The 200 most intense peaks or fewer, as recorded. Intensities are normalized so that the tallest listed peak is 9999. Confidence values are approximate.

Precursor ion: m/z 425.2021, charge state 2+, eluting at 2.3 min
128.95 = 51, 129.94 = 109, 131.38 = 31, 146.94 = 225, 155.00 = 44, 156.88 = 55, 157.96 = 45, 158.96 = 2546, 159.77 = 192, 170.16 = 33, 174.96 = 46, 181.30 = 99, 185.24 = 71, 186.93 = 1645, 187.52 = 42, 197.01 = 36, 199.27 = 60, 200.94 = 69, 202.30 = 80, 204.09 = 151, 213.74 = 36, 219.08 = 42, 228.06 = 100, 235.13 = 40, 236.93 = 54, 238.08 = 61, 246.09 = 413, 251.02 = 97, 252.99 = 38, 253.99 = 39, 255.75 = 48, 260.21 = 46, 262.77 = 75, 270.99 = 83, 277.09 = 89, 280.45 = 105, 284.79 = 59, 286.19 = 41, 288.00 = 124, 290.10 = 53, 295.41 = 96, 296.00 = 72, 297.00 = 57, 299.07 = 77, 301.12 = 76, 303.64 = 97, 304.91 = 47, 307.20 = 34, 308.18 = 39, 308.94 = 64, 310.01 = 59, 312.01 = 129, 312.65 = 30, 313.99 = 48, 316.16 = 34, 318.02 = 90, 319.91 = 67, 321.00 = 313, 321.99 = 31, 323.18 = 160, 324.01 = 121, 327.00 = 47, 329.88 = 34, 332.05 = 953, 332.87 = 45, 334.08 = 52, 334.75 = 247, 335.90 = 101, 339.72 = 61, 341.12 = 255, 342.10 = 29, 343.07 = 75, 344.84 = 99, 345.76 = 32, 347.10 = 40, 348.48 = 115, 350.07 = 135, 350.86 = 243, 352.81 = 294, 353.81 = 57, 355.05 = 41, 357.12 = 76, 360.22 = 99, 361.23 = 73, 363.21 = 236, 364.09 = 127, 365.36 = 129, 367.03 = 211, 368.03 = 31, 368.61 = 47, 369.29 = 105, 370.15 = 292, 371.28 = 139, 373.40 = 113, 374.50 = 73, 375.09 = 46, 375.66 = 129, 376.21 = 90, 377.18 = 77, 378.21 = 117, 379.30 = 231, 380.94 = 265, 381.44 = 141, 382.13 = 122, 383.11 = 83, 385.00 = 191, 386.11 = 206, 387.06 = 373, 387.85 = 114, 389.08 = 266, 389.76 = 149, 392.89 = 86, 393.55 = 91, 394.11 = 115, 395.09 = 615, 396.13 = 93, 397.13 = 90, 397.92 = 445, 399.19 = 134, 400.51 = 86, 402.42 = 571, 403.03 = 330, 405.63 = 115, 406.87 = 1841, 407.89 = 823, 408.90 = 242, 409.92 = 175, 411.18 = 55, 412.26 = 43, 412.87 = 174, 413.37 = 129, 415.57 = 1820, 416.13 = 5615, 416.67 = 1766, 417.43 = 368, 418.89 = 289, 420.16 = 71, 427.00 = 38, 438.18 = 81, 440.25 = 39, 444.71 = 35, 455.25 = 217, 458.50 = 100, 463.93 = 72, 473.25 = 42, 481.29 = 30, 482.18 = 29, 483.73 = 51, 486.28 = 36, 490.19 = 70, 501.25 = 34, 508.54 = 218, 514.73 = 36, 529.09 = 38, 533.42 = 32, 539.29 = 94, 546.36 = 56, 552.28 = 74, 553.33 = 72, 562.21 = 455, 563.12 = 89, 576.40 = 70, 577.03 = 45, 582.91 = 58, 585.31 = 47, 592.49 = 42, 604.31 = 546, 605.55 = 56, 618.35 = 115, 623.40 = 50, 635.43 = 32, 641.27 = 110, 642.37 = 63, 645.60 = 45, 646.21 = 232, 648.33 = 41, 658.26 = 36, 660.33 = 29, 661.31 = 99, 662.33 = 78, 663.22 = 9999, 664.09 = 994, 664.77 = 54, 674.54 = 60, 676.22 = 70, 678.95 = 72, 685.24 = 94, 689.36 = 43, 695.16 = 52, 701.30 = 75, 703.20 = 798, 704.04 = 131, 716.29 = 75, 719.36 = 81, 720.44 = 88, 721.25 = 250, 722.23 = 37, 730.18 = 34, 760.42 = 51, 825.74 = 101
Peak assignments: 146.94 y1+, 158.96 a2+, 186.93 b2+, 246.09 a3+, 332.05 y6++, 403.03 b4+, 416.13 precursor-H2O++, 646.21 y6-NH3+, 663.22 y6+, 664.09 y6+ iso1, 703.20 b7+, 704.04 b7+ iso1
Best hit: VSSEGNEK
Conf.: 85%
Also possible: n/a
Matched intensity: 48%; Bond coverage: 3 of 7; Protein: DNA polymerase zeta catalytic subunit (REV3L, O60673); Residues: 719-726

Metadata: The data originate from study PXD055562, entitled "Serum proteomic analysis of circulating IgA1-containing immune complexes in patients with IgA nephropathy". Sampled organism(s): Homo sapiens. Jacalin affinity purification of serum IgA1, Superose 6 SEC into IC, polymeric and monomeric pools, digestion with IgA1 hinge protease (HK50 or TIGR4) plus trypsin, C18 cleanup; nanoLC C18 90 min, Orbitrap Velos Pro top-10 DDA. Sample conditions: material: blood serum; extract: monomeric IgA1 fraction. Proteins were subjected to digestion with trypsin. The spectra were recorded on LTQ Orbitrap Velos. The fragment scans are low resolution (about ±0.5 m/z).